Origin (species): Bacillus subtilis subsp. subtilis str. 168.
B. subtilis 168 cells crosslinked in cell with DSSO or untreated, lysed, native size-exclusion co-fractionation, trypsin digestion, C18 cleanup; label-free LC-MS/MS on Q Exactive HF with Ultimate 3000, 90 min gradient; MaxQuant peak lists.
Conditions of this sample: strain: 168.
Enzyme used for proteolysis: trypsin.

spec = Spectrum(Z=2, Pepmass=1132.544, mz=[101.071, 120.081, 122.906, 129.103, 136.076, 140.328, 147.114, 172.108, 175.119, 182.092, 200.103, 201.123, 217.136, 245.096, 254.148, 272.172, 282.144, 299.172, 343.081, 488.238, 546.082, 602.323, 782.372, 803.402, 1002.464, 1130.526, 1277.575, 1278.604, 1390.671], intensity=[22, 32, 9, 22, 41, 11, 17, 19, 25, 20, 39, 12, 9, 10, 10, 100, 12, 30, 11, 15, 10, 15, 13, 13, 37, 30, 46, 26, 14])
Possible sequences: {"QAVQDGFQLFQGYFFSEPR": "99%"}
Modified residues: none; Theoretical neutral mass: 2263.0698 Da; Share of listed intensity explained: 74%; Order not fixed by the main ion series: Q1-A2, Q4-Q8, G12-Y13, S16-E17
What each peak is: 101.071 a1 | 120.081 Imm-F | 136.076 Imm-Y | 172.108 a2 | 175.119 y1 | 182.092 b2-H2O | 200.103 b2 | 272.172 y2 | 282.144 b3-NH3 | 299.172 b3 | 488.238 y4 | 782.372 y6 | 1002.464 y8 | 1130.526 y9 | 1277.575 y10 | 1390.671 y11